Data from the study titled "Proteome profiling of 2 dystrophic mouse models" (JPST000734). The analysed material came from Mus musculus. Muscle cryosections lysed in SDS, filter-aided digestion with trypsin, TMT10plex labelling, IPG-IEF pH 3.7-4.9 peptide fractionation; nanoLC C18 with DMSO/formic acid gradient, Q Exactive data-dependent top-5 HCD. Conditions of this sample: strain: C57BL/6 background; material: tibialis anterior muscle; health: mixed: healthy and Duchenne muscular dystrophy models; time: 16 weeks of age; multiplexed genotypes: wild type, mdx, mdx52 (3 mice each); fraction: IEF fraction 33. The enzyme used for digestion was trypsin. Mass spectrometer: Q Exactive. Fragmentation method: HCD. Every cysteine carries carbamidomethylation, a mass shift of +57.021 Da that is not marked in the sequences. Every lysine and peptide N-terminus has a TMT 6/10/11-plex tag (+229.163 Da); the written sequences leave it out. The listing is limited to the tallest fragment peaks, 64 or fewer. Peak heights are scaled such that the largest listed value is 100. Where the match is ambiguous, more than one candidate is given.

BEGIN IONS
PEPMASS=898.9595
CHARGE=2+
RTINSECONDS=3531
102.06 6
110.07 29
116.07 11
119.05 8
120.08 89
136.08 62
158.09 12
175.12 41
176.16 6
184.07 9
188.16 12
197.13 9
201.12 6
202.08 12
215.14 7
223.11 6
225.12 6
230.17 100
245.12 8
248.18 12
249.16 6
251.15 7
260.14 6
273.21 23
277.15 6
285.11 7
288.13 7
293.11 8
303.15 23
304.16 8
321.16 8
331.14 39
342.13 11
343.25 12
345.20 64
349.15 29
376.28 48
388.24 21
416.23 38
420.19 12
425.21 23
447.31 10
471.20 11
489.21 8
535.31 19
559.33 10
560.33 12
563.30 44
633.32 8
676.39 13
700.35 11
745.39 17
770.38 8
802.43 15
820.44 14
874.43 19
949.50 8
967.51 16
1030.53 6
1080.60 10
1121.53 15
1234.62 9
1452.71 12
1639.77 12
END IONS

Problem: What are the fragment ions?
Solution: y1 = 175.12, y3 = 425.21, y9 = 1121.53, y10 = 1234.62, y12 = 1452.71, b1 = 345.20, b2 = 416.23, b3 = 563.30, b4 = 676.39, b6 = 820.44, b7 = 967.51, b8 = 1080.60, y1-NH3 = 158.09, y2-NH3 = 245.12, b6-H2O = 802.43, b7-H2O = 949.50, a2 = 388.24, a3 = 535.31, internal LY-CO = 249.16, internal LY = 277.15, internal YE = 293.11, E immonium = 102.06, F immonium = 120.08, Y immonium = 136.08, cleaved tag = 230.17

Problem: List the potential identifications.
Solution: DAFLGSFLYEYSR
Chance of being right: 99%

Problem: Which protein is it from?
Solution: Albumin (ALB, P02769, Bos taurus), residues 347 to 359.

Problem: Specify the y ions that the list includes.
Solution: y1, y3, y9, y10 and y12.